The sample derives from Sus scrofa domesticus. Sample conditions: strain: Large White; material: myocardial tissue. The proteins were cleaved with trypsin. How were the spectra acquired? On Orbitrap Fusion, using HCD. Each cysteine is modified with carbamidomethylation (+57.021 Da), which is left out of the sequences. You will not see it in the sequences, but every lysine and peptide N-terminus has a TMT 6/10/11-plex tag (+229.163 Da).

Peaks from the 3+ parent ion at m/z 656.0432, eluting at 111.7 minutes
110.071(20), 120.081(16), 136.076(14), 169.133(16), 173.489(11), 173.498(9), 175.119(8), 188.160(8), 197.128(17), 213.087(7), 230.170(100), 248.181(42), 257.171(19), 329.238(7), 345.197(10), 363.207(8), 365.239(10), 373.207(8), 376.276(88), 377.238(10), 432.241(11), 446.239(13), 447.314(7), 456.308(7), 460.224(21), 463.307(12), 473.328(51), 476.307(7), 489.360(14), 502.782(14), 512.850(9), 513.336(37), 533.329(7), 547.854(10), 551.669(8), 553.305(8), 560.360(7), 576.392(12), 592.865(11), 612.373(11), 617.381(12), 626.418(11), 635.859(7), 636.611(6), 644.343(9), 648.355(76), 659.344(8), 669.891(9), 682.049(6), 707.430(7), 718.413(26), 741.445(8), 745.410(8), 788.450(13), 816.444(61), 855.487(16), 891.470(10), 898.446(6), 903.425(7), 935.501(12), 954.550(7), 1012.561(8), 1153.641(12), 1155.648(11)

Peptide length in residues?
14 residues long.

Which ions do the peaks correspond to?
376.276 (y1) | 513.336 (y2) | 257.171 (y2^2) | 626.418 (y3) | 741.445 (y4) | 855.487 (y5) | 954.550 (y6) | 377.238 (b1) | 476.307 (b2) | 533.329 (b3) | 648.355 (b4) | 745.410 (b5) | 816.444 (b6) | 1012.561 (b8) | 788.450 (a6) | 110.071 (H immonium) | 120.081 (F immonium) | 230.170 (cleaved tag)

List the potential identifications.
FVGDPAPVVNDIHK
Chance of being right: 99%

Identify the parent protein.
Dystroglycan 1 (DAG1, Q29243), residues 594 to 607 (shared; other genes: 1).

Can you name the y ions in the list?
y1, y2, y3, y4, y5 and y6.